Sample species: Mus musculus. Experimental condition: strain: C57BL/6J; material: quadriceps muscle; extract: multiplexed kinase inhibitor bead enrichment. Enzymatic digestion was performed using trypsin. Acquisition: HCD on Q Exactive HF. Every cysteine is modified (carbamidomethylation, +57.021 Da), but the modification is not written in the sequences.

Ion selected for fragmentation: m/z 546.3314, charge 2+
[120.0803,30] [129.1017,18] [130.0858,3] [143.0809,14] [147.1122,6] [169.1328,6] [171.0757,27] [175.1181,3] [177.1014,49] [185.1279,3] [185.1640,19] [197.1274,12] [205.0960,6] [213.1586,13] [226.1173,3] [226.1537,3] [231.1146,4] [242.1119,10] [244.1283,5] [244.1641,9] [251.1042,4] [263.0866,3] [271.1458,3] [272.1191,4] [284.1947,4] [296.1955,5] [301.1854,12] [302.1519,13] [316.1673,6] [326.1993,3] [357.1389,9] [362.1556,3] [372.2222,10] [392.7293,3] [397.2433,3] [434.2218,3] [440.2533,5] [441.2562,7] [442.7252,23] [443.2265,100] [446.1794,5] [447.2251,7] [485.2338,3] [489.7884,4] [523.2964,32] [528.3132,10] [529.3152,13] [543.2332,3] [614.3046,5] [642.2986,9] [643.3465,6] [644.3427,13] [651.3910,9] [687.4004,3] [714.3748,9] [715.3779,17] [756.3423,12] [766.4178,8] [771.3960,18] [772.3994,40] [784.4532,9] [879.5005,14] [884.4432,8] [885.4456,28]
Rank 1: LVLDKPGPPR
ID confidence: highly likely, 90%
PTMs: none
Matched intensity: 15%
Bonds covered: 6 of 9
Protein: Titin (Ttn, A2ASS6)
Taxon: Mus musculus
Neutral mass: 1090.648 Da
Termini: one end was not made by the enzyme
Residues the ladder does not order: P6-P9
Marked peaks:
175.12,y1
185.16,a2
213.16,b2
326.20,y6²⁺
440.25,y8²⁺
489.79,y9²⁺
523.30,y5
651.39,y6
766.42,y7
879.50,y8